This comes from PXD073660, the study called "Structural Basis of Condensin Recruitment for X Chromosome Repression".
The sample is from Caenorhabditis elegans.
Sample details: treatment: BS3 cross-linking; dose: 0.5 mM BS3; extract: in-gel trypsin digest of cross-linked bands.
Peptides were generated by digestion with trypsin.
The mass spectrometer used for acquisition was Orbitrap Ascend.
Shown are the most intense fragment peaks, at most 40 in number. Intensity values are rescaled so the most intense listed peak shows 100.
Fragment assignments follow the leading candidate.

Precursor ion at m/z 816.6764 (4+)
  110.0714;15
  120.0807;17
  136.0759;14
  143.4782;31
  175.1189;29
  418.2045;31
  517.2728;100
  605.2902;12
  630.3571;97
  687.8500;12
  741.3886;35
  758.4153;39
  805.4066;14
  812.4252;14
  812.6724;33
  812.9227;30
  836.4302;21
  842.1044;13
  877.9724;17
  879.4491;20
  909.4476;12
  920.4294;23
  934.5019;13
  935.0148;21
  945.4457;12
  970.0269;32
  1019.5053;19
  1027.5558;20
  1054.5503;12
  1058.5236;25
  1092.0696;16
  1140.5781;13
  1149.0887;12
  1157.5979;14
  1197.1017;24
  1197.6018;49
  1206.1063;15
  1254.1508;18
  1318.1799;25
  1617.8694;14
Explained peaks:
175.1189 → y1
418.2045 → y3
517.2728 → y4
630.3571 → y5
758.4153 → y6
945.4457 → b9
1058.5236 → b10
1157.5979 → b11
1617.8694 → b15
877.9724 → b16^2
934.5019 → b17^2
970.0269 → b18^2
1197.1017 → b22^2
741.3886 → y6-NH3
1140.5781 → b11-NH3
812.4252 → precursor-NH3^4
110.0714 → H immonium
120.0807 → F immonium
812.6724 → precursor-NH3^4 13C
812.9227 → precursor-NH3^4 13C2
1197.6018 → b22^2 13C
Putative peptide: MGETVRPSSIVSFLLHIAN[-17.0265]ENNLQIVQDR
How sure: 0.15
Competing matches: MGETVRPSSIVSFLLHIANENN[-17.0265]LQIVQDR (0.10); MGETVRPSSIVSFLLHIANEN[-17.0265]NLQIVQDR (0.10)
Too few site-determining ions to place the modification firmly.